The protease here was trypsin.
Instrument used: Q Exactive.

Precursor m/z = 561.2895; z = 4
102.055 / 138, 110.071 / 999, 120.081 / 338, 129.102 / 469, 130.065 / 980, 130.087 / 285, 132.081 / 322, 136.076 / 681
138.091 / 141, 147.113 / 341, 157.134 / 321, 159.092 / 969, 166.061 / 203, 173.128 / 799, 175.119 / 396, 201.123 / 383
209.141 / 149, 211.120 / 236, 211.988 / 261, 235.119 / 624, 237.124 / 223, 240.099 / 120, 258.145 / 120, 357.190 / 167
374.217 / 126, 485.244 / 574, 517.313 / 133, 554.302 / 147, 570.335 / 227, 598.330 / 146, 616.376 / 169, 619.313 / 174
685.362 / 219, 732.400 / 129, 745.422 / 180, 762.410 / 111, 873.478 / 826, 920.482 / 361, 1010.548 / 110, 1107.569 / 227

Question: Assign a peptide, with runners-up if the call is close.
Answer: AREQLSWTYPHQEVTQIR (high)

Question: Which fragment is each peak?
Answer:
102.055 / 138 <Imm-E>, 110.071 / 999 <Imm-H>, 120.081 / 338 <n/a>, 129.102 / 469 <n/a>, 130.065 / 980 <n/a>, 130.087 / 285 <n/a>, 132.081 / 322 <n/a>, 136.076 / 681 <Imm-Y>
138.091 / 141 <n/a>, 147.113 / 341 <n/a>, 157.134 / 321 <n/a>, 159.092 / 969 <Imm-W>, 166.061 / 203 <n/a>, 173.128 / 799 <internal-LS-CO>, 175.119 / 396 <y1>, 201.123 / 383 <internal-LS>
209.141 / 149 <n/a>, 211.120 / 236 <b2-NH3>, 211.988 / 261 <n/a>, 235.119 / 624 <internal-PH>, 237.124 / 223 <n/a>, 240.099 / 120 <n/a>, 258.145 / 120 <n/a>, 357.190 / 167 <b3>
374.217 / 126 <n/a>, 485.244 / 574 <b4>, 517.313 / 133 <y4>, 554.302 / 147 <y9^2+>, 570.335 / 227 <a5>, 598.330 / 146 <b5>, 616.376 / 169 <y5>, 619.313 / 174 <n/a>
685.362 / 219 <b6>, 732.400 / 129 <n/a>, 745.422 / 180 <y6>, 762.410 / 111 <n/a>, 873.478 / 826 <y7>, 920.482 / 361 <n/a>, 1010.548 / 110 <y8>, 1107.569 / 227 <y9>

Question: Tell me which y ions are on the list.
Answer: y1, y4, y5, y6, y7, y8 and y9.

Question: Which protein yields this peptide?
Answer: ATP-dependent helicase/nuclease subunit A (addA, P23478), residues 994 to 1011.